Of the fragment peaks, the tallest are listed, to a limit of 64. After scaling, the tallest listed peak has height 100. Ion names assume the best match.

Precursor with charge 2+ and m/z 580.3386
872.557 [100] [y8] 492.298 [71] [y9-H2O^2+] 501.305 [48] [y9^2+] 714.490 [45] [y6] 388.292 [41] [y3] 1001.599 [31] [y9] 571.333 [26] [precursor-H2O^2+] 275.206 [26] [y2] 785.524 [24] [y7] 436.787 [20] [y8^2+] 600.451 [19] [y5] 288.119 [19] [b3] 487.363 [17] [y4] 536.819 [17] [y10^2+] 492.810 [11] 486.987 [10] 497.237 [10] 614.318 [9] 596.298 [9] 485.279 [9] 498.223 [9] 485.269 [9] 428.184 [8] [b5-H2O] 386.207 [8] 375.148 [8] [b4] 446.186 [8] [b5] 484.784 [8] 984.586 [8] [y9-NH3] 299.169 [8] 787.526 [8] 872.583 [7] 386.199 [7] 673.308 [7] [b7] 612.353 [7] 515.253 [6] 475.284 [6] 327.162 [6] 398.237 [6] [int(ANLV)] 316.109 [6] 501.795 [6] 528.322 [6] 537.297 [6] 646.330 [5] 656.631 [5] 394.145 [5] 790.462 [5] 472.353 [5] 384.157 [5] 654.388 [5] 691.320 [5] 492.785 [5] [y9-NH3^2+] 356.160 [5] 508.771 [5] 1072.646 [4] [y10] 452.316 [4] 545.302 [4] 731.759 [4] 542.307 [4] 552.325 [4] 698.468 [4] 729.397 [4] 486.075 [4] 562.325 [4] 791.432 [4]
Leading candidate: SAESANLVLKK
ID confidence: 99%
PTMs: none | Chemical formula: C50H90N14O17 | Backbone bonds with an ion: 9 of 10 | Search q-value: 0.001 | Protein match: von Willebrand factor A domain-containing protein 5A (Vwa5a, Q99KC8) | Protein positions: 646-656 | Stretches of unproven order: none

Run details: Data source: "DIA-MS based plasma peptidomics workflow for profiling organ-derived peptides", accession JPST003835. The biological material was derived from Mus musculus. Experimental condition: material: muscle; extract: endogenous peptide extract. The peptides under study were measured in the absence of a protease digestion step. Measured on timsTOF HT.